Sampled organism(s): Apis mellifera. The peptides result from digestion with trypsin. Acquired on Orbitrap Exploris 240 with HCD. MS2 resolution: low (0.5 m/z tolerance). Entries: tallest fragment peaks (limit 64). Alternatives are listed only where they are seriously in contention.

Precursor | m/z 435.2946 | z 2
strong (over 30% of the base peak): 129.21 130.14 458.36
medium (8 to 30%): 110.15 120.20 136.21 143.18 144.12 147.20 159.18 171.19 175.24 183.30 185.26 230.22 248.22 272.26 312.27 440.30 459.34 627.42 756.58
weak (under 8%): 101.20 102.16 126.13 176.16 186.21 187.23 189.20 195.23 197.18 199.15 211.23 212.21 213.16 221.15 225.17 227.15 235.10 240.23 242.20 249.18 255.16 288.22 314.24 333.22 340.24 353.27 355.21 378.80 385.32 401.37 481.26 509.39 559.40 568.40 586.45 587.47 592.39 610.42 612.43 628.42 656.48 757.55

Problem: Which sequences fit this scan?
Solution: LGLKPITK, 0.99

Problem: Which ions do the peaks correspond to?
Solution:
- y1, 147.20
- y2, 248.22
- y4, 458.36
- y5, 586.45
- y7, 756.58
- b2, 171.19
- b5, 509.39
- y1-18, 129.21
- y4-18, 440.30
- y5-18, 568.40
- a2, 143.18
- y4 isotope, 459.34
- y7 isotope, 757.55

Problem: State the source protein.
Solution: Uncharacterized protein LOC552534 (552534, A0A7M7RB05), residues 16 to 23.